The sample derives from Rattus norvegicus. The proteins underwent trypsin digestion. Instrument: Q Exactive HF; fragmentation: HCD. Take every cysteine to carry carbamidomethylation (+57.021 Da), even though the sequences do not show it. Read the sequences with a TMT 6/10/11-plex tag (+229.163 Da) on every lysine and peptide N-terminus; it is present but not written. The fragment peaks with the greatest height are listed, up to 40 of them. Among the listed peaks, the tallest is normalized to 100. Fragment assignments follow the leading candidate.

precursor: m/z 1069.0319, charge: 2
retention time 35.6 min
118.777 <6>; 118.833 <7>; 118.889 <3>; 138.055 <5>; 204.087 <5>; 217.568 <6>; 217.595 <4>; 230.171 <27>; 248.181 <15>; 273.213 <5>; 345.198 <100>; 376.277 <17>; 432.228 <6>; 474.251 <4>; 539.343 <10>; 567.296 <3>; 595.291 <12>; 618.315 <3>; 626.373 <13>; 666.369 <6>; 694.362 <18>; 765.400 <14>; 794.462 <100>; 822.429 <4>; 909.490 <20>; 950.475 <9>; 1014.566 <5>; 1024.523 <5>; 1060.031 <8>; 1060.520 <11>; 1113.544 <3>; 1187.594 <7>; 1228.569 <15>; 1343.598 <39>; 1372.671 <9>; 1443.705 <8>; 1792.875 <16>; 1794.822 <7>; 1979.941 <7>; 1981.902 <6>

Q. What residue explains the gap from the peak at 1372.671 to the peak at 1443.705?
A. Gap of 71.034 observed, consistent with residue mass 71.037 for alanine (A).

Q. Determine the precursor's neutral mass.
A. By the relation M = (m/z − 1.00728) × 2, M is 2136.049 Da.

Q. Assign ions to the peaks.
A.
y1 +K 376.277
y2 +Y 539.343
y3 +S 626.373
y5 +PA 794.462
y6 +D 909.490
y7 +D 1024.523
y8 +Y 1187.594
y10 +GQ 1372.671
y11 +A 1443.705
y14 +SYV 1792.875
b1 +N(+0.98) 345.198
b2 +S 432.228
b3 +Y 595.291
b4 +V 694.362
b5 +A 765.400
b6 +G 822.429
b7 +Q 950.475
b8 +Y 1113.544
b9 +D 1228.569
b10 +D 1343.598
a3 567.296
a4 666.369
precursor-H2O^2 1060.031
precursor-NH3^2 1060.520
intact tag 230.171

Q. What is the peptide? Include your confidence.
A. N(+0.98)SYVAGQYDDPASYK
Assignment confidence: confident